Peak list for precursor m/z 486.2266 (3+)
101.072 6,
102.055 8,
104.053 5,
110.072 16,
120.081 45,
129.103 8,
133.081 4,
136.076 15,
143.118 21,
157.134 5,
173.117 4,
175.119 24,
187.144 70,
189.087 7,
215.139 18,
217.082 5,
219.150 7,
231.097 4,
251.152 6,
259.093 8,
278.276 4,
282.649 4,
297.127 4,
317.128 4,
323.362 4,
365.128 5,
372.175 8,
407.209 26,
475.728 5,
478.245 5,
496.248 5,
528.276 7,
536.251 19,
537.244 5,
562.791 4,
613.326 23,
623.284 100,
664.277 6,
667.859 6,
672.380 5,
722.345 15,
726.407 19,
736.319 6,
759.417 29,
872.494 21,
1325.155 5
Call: FC(cam)GVEAAVSEMTR
Confidence in the match: 99%
Backbone bonds with an ion: 7 of 12; Protein match: Phosphoserine phosphatase (Psph, Q99LS3); Position in protein: 37-49; Species: Mus musculus
Annotated peaks: y_5 at 623.284 | immonium F at 120.081 | y_3 at 407.209 | y_1 at 175.119 | y_4 at 536.251 | y_6 at 722.345 | immonium E at 102.055 | b_6 at 664.277 | b_3 at 365.128 | immonium M at 104.053 | C(cam)GV internal at 317.128

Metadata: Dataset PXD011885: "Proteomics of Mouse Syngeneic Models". Source organism: Mus musculus. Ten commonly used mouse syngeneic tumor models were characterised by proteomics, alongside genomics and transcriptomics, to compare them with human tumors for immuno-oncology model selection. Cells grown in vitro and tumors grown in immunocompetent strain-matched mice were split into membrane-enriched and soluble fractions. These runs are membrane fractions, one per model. Sample details: strain: F9; tumor type: teratocarcinoma; extract: membrane-enriched fraction. Proteolysis was carried out with trypsin. Acquisition details: instrument Q Exactive, fragmentation HCD.